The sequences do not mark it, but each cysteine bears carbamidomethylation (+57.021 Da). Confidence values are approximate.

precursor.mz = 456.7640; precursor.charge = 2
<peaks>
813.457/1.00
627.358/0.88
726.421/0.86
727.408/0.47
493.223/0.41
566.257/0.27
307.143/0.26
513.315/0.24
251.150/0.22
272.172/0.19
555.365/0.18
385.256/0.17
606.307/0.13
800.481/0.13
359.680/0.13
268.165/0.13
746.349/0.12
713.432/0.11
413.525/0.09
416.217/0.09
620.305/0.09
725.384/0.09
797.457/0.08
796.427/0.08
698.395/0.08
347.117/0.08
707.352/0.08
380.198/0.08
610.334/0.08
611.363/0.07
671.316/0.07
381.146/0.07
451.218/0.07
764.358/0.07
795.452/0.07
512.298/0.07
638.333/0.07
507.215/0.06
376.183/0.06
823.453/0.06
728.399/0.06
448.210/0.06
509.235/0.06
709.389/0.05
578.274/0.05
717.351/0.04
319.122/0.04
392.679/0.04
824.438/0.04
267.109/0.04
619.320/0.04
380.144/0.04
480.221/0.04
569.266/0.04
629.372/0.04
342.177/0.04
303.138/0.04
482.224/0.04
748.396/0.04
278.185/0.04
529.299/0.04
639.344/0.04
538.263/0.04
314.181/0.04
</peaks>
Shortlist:
1. VSVNQLRP 0.90
Modified residues: none
Chemical formula: C39H69N13O12
Theoretical neutral mass: 911.5189 Da
Cleavages seen: 7 of 7
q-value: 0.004
From protein: FHA domain protein (MXAN_3988, Q1D5A5)
Peptide ends: one end was not made by the enzyme
Labelled peaks:
268.17: b3-H2O
272.17: y2
314.18: y5²⁺
342.18: internal-VNQ
385.26: y3
513.32: y4
610.33: y5-NH3
627.36: y5
709.39: y6-NH3
726.42: y6
795.45: y7-H2O
796.43: y7-NH3
797.46: b7
813.46: y7

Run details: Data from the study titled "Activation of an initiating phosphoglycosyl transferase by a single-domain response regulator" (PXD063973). The biological source of the sample is Myxococcus xanthus DK 1622. The sample was digested using trypsin. The measurements used Orbitrap Exploris 480 as the mass spectrometer and HCD for fragmentation.